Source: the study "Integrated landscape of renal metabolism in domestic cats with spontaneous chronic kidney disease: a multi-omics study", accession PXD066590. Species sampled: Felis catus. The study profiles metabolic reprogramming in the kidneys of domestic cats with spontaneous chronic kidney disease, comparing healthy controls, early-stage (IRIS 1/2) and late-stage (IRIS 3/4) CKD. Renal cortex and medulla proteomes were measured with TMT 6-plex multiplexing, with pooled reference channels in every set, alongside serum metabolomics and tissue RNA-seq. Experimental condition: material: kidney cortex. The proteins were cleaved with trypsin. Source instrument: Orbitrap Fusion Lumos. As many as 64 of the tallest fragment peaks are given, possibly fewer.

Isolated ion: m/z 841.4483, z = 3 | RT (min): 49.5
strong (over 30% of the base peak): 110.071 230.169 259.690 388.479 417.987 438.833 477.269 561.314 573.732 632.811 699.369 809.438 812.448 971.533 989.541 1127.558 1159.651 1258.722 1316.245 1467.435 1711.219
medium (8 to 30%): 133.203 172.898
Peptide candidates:
1. K(tmt)NLDSTTVAVHGEEIYC(cam)K(tmt) [0.85]
Molecular formula: C104[13C]8H182N26[15N]2O35S
Calculated mass: 2521.3252 Da
Protein match: Cysteine and glycine-rich protein 1 (CSRP1, A0ABI7W8H2)
Residues: 96-113
Neutral mass: 2521.323 Da
Order taken from the database: K1-T7, V8-A9, G12-E14, Y16-K18
Peaks accounted for:
110.071	Imm-H
230.169	cleaved tag
632.811	y8++
699.369	y3+
812.448	y4+
971.533	b7-H2O+
989.541	b7+
1127.558	y7+
1159.651	b9+
1258.722	b10+